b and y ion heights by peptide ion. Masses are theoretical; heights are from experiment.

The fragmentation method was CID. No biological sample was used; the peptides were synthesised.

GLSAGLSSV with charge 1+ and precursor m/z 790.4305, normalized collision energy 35
(258.14 2) <b3>
(292.15 2) <y3>
(329.18 9) <b4>
(386.20 12) <b5>
(405.23 5) <y4>
(462.26 24) <y5>
(499.29 94) <b6>
(533.29 49) <y6>
(586.32 98) <b7>
(620.33 88) <y7>
(673.35 100) <b8>
(733.41 1) <y8>

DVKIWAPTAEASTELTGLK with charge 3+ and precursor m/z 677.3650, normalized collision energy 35
(215.10 1) <b2>
(260.20 6) <y2>
(266.18 1) <y5^2>
(317.22 19) <y3>
(343.20 3) <b3>
(357.20 2) <b6^2>
(381.22 3) <y7^2>
(418.27 22) <y4>
(424.74 2) <y8^2>
(456.25 10) <b8^2>
(456.28 10) <b4>
(460.26 3) <y9^2>
(491.77 6) <b9^2>
(524.78 6) <y10^2>
(531.35 23) <y5>
(556.29 15) <b10^2>
(560.30 8) <y11^2>
(591.81 66) <b11^2>
(610.82 9) <y12^2>
(635.33 29) <b12^2>
(642.36 33) <b5>
(659.35 97) <y13^2>
(660.39 51) <y6>
(685.85 15) <b13^2>
(694.87 10) <y14^2>
(713.40 42) <b6>
(750.37 16) <b14^2>
(761.44 32) <y7>
(787.91 9) <y15^2>
(806.91 22) <b15^2>
(810.45 6) <b7>
(844.45 10) <y16^2>
(848.47 73) <y8>
(857.44 50) <b16^2>
(885.95 16) <b17^2>
(908.50 9) <y17^2>
(911.50 7) <b8>
(919.51 25) <y9>
(942.49 100) <b18^2>
(982.54 5) <b9>
(1048.55 8) <y10>
(1111.58 6) <b10>
(1119.59 3) <y11>
(1182.62 1) <b11>
(1220.64 2) <y12>
(1269.65 1) <b12>
(1499.74 1) <b14>

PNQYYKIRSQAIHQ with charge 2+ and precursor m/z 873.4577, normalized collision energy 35
(284.14 5) <y2>
(340.16 4) <b3>
(397.22 1) <y3>
(454.24 1) <b7^2>
(468.26 2) <y4>
(503.22 3) <b4>
(532.29 1) <b8^2>
(540.82 1) <y9^2>
(575.80 1) <b9^2>
(596.32 1) <y5>
(622.35 1) <y10^2>
(666.29 4) <b5>
(675.35 2) <b11^2>
(683.35 4) <y6>
(703.88 1) <y11^2>
(731.89 5) <b12^2>
(767.91 6) <y12^2>
(794.38 18) <b6>
(800.42 100) <b13^2>
(824.93 9) <y13^2>
(839.45 11) <y7>
(907.47 4) <b7>
(952.53 9) <y8>
(1063.57 7) <b8>
(1080.63 7) <y9>
(1150.60 1) <b9>
(1243.69 7) <y10>
(1278.66 5) <b10>
(1349.70 7) <b11>
(1406.75 4) <y11>
(1462.78 27) <b12>
(1534.81 1) <y12>
(1599.84 1) <b13>

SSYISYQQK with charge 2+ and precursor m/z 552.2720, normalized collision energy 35
(175.07 3) <b2>
(275.17 4) <y2>
(338.13 31) <b3>
(383.71 1) <y6^2>
(403.23 8) <y3>
(451.22 37) <b4>
(465.24 47) <y7^2>
(508.76 4) <y8^2>
(538.25 12) <b5>
(566.29 24) <y4>
(653.33 100) <y5>
(701.31 3) <b6>
(766.41 42) <y6>
(829.37 4) <b7>
(929.47 14) <y7>
(957.43 5) <b8>
(1016.50 1) <y8>

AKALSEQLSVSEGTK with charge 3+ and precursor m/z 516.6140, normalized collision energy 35
(147.11 1) <y1>
(153.09 1) <y3^2>
(200.14 9) <b2>
(236.15 1) <b5^2>
(248.16 3) <y2>
(261.13 3) <y5^2>
(271.18 1) <b3>
(305.18 17) <y3>
(310.67 8) <y6^2>
(354.18 25) <y7^2>
(364.70 16) <b7^2>
(384.26 18) <b4>
(410.72 22) <y8^2>
(421.24 46) <b8^2>
(434.22 17) <y4>
(464.76 55) <b9^2>
(471.29 8) <b5>
(474.75 15) <y9^2>
(514.29 1) <b10^2>
(521.26 19) <y5>
(539.27 6) <y10^2>
(557.81 18) <b11^2>
(582.79 27) <y11^2>
(600.34 12) <b6>
(620.33 63) <y6>
(622.33 14) <b12^2>
(639.33 2) <y12^2>
(650.84 8) <b13^2>
(674.85 14) <y13^2>
(701.36 12) <b14^2>
(707.36 100) <y7>
(728.39 26) <b7>
(820.44 18) <y8>
(841.48 18) <b8>
(928.51 6) <b9>
(948.50 1) <y9>
(1027.58 1) <b10>
(1077.54 1) <y10>
(1114.61 1) <b11>
(1164.57 1) <y11>

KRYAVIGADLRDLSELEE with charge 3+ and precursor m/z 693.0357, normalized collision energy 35
(260.16 1) <b4^2>
(277.10 6) <y2>
(285.20 1) <b2>
(366.23 1) <b6^2>
(390.19 5) <y3>
(430.26 1) <b8^2>
(448.27 1) <b3>
(487.77 7) <b9^2>
(519.23 3) <y4>
(519.30 3) <b4>
(544.32 3) <b10^2>
(552.28 1) <y9^2>
(606.26 7) <y5>
(618.37 1) <b5>
(622.37 5) <b11^2>
(679.88 2) <b12^2>
(719.35 2) <y6>
(730.37 1) <y13^2>
(731.46 1) <b6>
(736.42 26) <b13^2>
(779.90 11) <y14^2>
(779.94 11) <b14^2>
(788.48 1) <b7>
(815.42 1) <y15^2>
(834.37 1) <y7>
(844.46 64) <b15^2>
(859.51 1) <b8>
(896.95 1) <y16^2>
(901.00 100) <b16^2>
(965.52 87) <b17^2>
(974.54 4) <b9>
(975.00 4) <y17^2>
(990.47 1) <y8>
(1087.63 1) <b10>
(1103.56 1) <y9>
(1218.58 1) <y10>
(1289.62 1) <y11>
(1346.64 1) <y12>
(1358.75 1) <b12>
(1459.73 1) <y13>

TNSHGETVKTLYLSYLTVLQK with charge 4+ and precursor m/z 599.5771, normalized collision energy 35
(216.10 3) <b2>
(244.17 2) <y4^2>
(249.11 1) <b5^2>
(275.17 2) <y2>
(294.69 3) <y5^2>
(303.13 1) <b3>
(313.63 1) <b6^2>
(318.83 1) <b9^3>
(351.23 7) <y6^2>
(352.51 1) <b10^3>
(388.26 14) <y3>
(390.20 3) <b11^3>
(413.69 1) <b8^2>
(440.19 1) <b4>
(444.56 2) <b12^3>
(476.28 6) <y8^2>
(477.74 2) <b9^2>
(482.25 6) <b13^3>
(487.32 14) <y4>
(497.21 4) <b5>
(511.26 14) <b14^3>
(523.98 7) <y13^3>
(528.26 4) <b10^2>
(532.82 7) <y9^2>
(565.62 4) <b15^3>
(588.37 54) <y5>
(590.69 100) <y15^3>
(603.31 2) <b16^3>
(614.35 1) <y10^2>
(626.25 2) <b6>
(633.70 4) <y16^3>
(652.71 2) <y17^3>
(666.33 14) <b12^2>
(670.02 9) <b18^3>
(698.39 2) <y18^3>
(701.46 20) <y6>
(707.71 12) <b19^3>
(721.42 5) <y12^2>
(722.88 16) <b13^2>
(727.30 5) <b7>
(727.40 5) <y19^3>
(750.40 6) <b20^3>
(766.39 29) <b14^2>
(785.47 5) <y13^2>
(826.37 4) <b8>
(835.00 2) <y14^2>
(847.92 32) <b15^2>
(864.52 7) <y7>
(885.52 1) <y15^2>
(904.46 8) <b16^2>
(951.55 3) <y8>
(954.46 3) <b9>
(978.56 1) <y17^2>
(1004.52 5) <b18^2>
(1125.09 1) <b20^2>
(1147.62 1) <y20^2>

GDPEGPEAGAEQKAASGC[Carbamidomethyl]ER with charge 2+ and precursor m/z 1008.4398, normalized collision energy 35
(304.16 1) <y2>
(399.15 1) <b4>
(456.17 1) <b5>
(464.19 1) <y3>
(521.21 1) <y4>
(553.23 1) <b6>
(568.26 1) <y10^2>
(603.78 1) <y11^2>
(608.25 2) <y5>
(632.29 1) <y12^2>
(667.81 1) <y13^2>
(669.30 1) <b14^2>
(679.28 2) <y6>
(682.27 1) <b7>
(732.33 1) <y14^2>
(748.34 1) <b16^2>
(750.32 3) <y7>
(753.30 1) <b8>
(776.85 1) <b17^2>
(780.86 2) <y15^2>
(809.37 12) <y16^2>
(873.89 1) <y17^2>
(878.41 1) <y8>
(881.36 1) <b10>
(922.42 100) <y18^2>
(1010.41 1) <b11>
(1135.52 2) <y10>
(1138.46 1) <b12>
(1206.55 1) <y11>
(1263.57 3) <y12>
(1266.56 1) <b13>
(1334.61 2) <y13>
(1337.60 1) <b14>
(1408.63 1) <b15>
(1463.65 1) <y14>
(1495.67 1) <b16>
(1552.69 1) <b17>
(1560.71 1) <y15>
(1617.73 1) <y16>
(1712.72 1) <b18>
(1746.77 1) <y17>
(1841.76 1) <b19>